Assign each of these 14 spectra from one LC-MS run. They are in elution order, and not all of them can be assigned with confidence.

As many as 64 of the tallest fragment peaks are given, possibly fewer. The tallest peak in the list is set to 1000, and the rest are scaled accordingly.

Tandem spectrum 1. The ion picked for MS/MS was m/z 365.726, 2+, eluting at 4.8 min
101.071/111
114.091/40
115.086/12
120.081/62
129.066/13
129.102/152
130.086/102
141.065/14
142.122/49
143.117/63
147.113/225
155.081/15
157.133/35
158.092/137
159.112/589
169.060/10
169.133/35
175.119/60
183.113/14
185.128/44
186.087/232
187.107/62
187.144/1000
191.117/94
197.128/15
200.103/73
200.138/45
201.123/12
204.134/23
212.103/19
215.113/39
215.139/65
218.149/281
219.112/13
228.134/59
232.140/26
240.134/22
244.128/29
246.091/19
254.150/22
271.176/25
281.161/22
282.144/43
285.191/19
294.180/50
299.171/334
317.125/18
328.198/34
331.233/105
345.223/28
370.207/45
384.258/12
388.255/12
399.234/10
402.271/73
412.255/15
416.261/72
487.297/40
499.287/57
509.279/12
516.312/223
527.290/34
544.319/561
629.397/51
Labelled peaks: 129.102 [y1-H2O], 130.086 [y1-NH3], 147.113 [y1], 187.144 [a2], 197.128 [b2-H2O], 200.138 [y2-H2O], 201.123 [y2-NH3], 215.139 [b2], 218.149 [y2], 299.171 [internal LNA], 331.233 [y3], 370.207 [internal NAIA], 384.258 [y4-H2O], 402.271 [y4], 412.255 [internal LNAI], 499.287 [y5-NH3], 516.312 [y5], 629.397 [y6]
Likeliest peptide: TLNAIAK, 98%
Intensity explained: 48% | Neutral mass: 729.437 Da | Order taken from the database: none

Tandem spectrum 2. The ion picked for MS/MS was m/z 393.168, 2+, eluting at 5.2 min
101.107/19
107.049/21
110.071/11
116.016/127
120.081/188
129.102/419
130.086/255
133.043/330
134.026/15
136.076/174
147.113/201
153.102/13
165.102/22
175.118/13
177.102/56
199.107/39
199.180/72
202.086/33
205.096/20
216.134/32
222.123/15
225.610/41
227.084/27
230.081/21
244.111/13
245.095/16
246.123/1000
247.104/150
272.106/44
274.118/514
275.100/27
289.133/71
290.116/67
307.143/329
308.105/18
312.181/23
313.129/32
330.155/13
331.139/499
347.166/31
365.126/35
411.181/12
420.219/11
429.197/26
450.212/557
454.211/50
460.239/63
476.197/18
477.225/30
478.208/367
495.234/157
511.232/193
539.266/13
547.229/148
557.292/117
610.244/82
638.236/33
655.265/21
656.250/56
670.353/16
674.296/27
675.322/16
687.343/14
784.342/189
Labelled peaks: -
Likeliest peptide: no confident match
Neutral mass: 784.321 Da

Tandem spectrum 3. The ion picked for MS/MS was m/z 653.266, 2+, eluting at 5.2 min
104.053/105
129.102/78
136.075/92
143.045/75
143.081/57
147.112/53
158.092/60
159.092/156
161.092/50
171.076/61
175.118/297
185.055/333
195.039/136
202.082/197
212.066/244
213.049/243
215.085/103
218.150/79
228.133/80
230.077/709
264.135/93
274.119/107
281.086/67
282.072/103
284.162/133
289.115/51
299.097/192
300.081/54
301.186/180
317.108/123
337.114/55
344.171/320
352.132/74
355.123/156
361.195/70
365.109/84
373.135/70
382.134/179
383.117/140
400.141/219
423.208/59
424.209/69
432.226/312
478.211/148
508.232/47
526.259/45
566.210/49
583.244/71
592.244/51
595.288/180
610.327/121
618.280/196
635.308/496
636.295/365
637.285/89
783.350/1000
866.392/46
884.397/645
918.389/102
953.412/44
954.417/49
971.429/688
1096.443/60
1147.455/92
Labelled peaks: -
Likeliest peptide: not identified
Neutral mass: 1304.517 Da

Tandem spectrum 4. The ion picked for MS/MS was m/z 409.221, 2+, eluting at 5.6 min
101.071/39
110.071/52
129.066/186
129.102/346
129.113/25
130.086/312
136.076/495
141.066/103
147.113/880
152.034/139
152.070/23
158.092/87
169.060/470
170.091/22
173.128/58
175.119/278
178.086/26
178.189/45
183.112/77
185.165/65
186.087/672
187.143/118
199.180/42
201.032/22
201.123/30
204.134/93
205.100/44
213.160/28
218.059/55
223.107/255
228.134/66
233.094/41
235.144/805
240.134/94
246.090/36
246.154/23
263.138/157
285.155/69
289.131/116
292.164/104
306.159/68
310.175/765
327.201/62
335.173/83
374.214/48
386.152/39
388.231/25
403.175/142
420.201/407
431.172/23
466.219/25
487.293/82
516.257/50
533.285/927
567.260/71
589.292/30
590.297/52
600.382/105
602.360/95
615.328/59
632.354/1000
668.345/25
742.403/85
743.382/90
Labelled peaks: 101.071 [immonium Q], 129.113 [immonium R], 158.092 [a2], 169.060 [b2-NH3], 175.119 [y1], 185.165 [internal VI-CO], 186.087 [b2], 213.160 [internal VI], 228.134 [internal QV], 246.090 [internal NM], 285.155 [b3], 289.131 [y2-NH3], 306.159 [y2], 327.201 [internal VIN], 403.175 [y3-NH3], 420.201 [y3], 516.257 [y4-NH3], 533.285 [y4], 615.328 [y5-NH3], 632.354 [y5], 743.382 [y6-NH3]
Likeliest peptide: GQVINMR, 85%
Intensity explained: 43% | Neutral mass: 816.427 Da | Order taken from the database: G1-Q2

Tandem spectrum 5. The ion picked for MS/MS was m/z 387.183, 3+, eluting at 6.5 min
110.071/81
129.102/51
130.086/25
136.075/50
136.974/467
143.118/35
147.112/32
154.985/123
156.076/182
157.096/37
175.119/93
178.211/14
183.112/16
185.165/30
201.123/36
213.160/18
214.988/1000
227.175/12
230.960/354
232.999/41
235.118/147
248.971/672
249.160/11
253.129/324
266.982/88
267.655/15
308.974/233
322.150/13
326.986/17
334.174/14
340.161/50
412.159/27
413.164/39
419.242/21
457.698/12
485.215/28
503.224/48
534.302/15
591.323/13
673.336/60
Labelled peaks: -
Likeliest peptide: unassigned
Neutral mass: 1158.527 Da

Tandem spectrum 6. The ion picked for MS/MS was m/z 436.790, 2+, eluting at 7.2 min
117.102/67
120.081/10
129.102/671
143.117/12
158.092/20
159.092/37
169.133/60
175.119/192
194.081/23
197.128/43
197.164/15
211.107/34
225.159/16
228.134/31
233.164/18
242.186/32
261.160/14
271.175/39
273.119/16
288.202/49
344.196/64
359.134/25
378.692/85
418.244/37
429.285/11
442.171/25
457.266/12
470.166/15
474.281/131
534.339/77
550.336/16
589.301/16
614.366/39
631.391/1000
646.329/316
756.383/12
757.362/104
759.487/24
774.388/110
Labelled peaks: -
Likeliest peptide: none found
Neutral mass: 871.565 Da

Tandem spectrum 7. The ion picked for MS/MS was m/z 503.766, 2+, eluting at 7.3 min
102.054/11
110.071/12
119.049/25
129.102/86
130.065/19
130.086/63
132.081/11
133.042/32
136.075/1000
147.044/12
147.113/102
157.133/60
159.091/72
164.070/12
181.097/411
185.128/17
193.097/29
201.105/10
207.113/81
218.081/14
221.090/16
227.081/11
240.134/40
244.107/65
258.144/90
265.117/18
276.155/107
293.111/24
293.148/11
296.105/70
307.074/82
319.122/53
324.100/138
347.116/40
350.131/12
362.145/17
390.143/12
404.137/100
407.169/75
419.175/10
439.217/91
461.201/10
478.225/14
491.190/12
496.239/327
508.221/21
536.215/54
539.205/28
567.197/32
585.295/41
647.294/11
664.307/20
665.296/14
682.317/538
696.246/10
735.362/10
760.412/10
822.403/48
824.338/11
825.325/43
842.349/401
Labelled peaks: -
Likeliest peptide: no peptide assigned
Neutral mass: 1005.517 Da

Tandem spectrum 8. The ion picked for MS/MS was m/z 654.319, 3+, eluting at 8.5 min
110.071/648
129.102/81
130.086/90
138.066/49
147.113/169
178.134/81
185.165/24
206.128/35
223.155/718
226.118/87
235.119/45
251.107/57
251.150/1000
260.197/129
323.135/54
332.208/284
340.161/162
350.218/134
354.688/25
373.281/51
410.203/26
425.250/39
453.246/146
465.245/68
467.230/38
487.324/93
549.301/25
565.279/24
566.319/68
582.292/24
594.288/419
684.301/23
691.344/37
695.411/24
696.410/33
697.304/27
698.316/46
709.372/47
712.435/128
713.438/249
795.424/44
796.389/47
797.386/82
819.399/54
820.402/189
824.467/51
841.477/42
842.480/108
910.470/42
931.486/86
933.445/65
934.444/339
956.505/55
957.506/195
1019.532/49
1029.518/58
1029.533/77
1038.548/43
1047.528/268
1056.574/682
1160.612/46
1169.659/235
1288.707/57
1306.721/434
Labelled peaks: -
Likeliest peptide: unidentified
Neutral mass: 1959.935 Da

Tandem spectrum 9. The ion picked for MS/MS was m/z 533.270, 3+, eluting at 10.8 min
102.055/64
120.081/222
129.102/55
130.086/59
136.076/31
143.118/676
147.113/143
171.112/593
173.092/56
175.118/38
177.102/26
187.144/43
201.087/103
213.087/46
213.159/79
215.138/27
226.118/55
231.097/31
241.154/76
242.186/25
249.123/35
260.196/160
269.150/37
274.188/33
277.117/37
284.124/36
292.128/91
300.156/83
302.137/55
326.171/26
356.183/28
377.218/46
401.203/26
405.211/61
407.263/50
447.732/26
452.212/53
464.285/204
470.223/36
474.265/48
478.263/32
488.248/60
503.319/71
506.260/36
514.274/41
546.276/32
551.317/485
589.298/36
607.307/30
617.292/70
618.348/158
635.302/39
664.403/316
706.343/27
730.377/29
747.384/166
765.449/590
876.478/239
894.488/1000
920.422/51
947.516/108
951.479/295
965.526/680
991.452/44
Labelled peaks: -
Likeliest peptide: not identified
Neutral mass: 1596.788 Da

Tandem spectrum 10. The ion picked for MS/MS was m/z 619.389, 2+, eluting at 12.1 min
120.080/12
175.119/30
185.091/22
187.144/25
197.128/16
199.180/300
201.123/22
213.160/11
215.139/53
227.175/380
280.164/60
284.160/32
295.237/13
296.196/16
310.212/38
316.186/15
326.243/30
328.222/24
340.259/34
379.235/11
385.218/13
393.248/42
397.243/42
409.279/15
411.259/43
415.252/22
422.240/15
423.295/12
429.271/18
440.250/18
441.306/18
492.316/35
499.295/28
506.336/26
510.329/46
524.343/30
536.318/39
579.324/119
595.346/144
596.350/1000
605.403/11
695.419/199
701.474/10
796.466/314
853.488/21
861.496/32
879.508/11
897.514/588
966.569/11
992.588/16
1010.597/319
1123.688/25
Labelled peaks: -
Likeliest peptide: unidentified
Neutral mass: 1236.763 Da

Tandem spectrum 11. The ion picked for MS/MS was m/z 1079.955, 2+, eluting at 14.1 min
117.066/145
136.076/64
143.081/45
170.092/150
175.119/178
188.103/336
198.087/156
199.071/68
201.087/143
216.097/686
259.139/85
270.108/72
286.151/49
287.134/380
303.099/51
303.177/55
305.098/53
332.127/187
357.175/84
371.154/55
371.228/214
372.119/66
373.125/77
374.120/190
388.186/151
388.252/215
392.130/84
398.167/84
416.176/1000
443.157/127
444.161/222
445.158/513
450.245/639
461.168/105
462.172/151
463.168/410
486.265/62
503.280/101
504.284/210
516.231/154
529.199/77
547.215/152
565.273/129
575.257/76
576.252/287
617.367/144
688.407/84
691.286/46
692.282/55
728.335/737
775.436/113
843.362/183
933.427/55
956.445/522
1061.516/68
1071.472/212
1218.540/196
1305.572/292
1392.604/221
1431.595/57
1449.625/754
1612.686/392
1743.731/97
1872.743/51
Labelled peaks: -
Likeliest peptide: no reliable match
Neutral mass: 2157.895 Da

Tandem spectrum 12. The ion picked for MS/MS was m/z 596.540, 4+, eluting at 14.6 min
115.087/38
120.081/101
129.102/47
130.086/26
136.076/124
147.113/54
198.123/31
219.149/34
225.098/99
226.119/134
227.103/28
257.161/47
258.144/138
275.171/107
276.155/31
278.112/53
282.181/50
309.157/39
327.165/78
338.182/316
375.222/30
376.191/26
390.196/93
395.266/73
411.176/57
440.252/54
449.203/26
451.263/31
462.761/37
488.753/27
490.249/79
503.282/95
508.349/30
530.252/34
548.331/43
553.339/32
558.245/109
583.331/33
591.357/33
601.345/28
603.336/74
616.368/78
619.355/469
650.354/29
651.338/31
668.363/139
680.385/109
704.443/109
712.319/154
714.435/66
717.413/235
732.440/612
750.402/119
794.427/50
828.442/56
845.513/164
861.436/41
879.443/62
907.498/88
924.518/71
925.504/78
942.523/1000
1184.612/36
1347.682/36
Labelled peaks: -
Likeliest peptide: no peptide assigned
Neutral mass: 2382.131 Da

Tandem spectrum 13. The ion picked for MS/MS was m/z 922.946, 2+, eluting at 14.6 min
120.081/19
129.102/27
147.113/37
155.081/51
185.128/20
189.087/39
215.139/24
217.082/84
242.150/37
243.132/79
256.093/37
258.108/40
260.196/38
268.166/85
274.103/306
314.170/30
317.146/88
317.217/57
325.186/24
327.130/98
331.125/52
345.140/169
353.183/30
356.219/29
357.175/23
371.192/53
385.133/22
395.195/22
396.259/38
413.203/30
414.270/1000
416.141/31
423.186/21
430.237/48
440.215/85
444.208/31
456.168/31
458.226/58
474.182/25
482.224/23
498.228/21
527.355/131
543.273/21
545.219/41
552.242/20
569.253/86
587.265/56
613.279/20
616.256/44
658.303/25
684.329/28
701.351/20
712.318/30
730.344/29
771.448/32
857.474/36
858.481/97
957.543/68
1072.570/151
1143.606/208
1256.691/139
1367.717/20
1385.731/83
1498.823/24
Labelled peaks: -
Likeliest peptide: none found
Neutral mass: 1843.877 Da

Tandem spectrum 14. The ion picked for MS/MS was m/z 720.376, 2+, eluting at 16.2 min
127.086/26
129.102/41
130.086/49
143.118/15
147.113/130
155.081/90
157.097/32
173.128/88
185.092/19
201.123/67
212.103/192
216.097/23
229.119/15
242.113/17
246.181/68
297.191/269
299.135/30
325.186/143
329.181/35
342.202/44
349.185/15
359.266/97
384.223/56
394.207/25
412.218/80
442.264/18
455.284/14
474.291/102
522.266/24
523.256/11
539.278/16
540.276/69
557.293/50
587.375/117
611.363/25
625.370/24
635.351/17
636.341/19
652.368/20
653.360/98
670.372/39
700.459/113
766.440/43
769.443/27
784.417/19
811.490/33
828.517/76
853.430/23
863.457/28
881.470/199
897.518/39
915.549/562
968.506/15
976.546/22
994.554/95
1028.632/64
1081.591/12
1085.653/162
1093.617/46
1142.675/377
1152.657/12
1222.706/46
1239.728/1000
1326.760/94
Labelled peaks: -
Likeliest peptide: no peptide assigned
Neutral mass: 1438.737 Da

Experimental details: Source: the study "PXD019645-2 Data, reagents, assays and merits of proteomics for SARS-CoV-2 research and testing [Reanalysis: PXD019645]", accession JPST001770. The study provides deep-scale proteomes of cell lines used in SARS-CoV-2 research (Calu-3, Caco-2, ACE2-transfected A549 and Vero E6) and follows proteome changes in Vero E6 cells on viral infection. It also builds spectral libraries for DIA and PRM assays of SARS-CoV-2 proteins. Cell line proteomes, deep-scale with peptide fractionation; LC-MS/MS on an Orbitrap Fusion Lumos; reanalysed with MaxQuant. Proteolysis: trypsin. The instrument used was Orbitrap Fusion Lumos.